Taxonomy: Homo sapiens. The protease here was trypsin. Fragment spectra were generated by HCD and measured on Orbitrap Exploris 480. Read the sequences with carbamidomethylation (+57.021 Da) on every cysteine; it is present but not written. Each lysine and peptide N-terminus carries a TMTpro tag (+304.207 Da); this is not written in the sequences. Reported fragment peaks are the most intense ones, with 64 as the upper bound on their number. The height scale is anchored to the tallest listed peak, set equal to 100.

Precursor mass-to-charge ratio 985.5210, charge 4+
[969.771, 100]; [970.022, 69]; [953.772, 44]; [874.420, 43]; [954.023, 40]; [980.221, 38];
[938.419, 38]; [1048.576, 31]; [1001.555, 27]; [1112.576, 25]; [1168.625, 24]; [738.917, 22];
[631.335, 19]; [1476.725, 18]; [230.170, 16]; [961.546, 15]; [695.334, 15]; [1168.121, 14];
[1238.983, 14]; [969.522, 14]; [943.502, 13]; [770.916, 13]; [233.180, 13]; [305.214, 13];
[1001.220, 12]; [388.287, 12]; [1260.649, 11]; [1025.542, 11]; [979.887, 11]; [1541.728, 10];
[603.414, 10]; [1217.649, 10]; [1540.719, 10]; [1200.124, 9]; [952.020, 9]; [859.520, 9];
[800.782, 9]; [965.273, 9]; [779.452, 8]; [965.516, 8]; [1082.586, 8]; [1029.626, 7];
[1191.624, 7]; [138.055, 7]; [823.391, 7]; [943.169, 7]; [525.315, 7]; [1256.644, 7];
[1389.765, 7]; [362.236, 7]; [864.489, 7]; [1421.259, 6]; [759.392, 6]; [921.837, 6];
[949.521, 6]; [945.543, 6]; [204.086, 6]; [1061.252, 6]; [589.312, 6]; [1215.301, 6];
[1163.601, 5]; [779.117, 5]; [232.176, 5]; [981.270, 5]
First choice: GM(ox)ADQDGLKPTIDKPSEDSPPLEM(ox)LGPR
Confidence: probable
Modifications: oxidation on M2 and oxidation on M24
Elemental formula: C151[13C]21H283N37[15N]6O56S2
Precursor error: -1.0 ppm
Backbone bonds with an ion: 9 of 27
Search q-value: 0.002
Protein: Inter-alpha-trypsin inhibitor heavy chain H1 (ITIH1, P19827)
Residues: 613-640
Taxon: Homo sapiens
Measured neutral mass: 3938.055 Da
Residues whose order the peaks leave open: M2-D4, G7-K9, P10-K14, P15-D18, P20-E23, M24-R28
Annotated peaks:
- y5+, 589.312
- y9+, 1025.542
- y10+, 1112.576
- y14+, 1540.719
- y19++, 1200.124
- y22+++, 1001.220
- b1+, 362.236
- b4+, 695.334
- b5+, 823.391
- b6+, 938.419
- b9++, 770.916
- b18+++, 943.169
- y5-CH4SO+, 525.315
- y8-CH4SO+, 864.489
- y9-CH4SO+, 961.546
- y10-CH4SO+, 1048.576
- y11-CH4SO+, 1163.601
- y14-CH4SO+, 1476.725
- y19-CH4SO++, 1168.121
- b4-CH4SO+, 631.335
- b5-CH4SO+, 759.392
- b6-CH4SO+, 874.420
- precursor-CH4SO++++, 969.522
- precursor-NH3++++, 981.270
- whole tag, 305.214
- b18+++ 13C, 943.502
- y22+++ 13C, 1001.555
- y19-CH4SO++ 13C, 1168.625
- y14+ 13C, 1541.728